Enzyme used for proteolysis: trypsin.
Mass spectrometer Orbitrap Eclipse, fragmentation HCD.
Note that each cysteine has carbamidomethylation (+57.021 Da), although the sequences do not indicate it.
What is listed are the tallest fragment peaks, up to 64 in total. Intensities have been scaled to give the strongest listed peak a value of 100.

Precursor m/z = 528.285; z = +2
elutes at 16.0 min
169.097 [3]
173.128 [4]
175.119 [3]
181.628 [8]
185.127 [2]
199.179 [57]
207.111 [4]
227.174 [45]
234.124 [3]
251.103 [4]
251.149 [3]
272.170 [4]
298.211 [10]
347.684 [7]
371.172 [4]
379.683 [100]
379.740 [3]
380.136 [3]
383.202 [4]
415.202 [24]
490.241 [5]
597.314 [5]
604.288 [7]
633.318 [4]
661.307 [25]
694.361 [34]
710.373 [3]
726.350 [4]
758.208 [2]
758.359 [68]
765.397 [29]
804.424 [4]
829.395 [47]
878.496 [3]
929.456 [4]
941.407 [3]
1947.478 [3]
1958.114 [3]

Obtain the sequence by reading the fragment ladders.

Neutral mass 1054.555 Da (precursor m/z 528.285, 2+).

The y series is read from the C-terminus and starts from water plus a proton (19.018):
y1 175.119: +156.101 = R
y2 272.170: +97.051 = P
y4 490.241: +218.071 = a mass that would fit A + M(+15.99), or M + S
y5 604.288: +114.047 = N
y6 661.307: +57.019 = G
y7 758.359: +97.052 = P
y8 829.395: +71.036 = A
Interval from the last y ion to the full peptide (MH+): 226.17 = perhaps L/I + L/I

b series, reading in from the N-terminus, initial value a proton (1.007):
b2 227.174: +226.167 = perhaps L/I + L/I
b3 298.211: +71.037 = A

So far the sequence reads (226.167 Da)APGN(218.071 Da)PR, with masses in place of the unread parts.

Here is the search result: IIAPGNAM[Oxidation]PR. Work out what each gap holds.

226.167 = II (calculated 226.168)
218.071 = AM[Oxidation] (calculated 218.073)
Peptide mass: 1054.559 Da (calculated).

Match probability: 0.99
Fragment assignments: y1 +R (175.119), y2 +P (272.170), y4 +AM[Oxidation] (490.241), y5 +N (604.288), y6 +G (661.307), y7 +P (758.359), y7++ (379.683), y8 +A (829.395), y8++ (415.202), b2 +II (227.174), b3 +A (298.211), y7-CH4SO (694.361), y7-CH4SO++ (347.684), y7-NH3++ (371.172), y8-CH4SO (765.397), y8-CH4SO++ (383.202), a2 (199.179), int(AP) (169.097), int(IA) (185.127)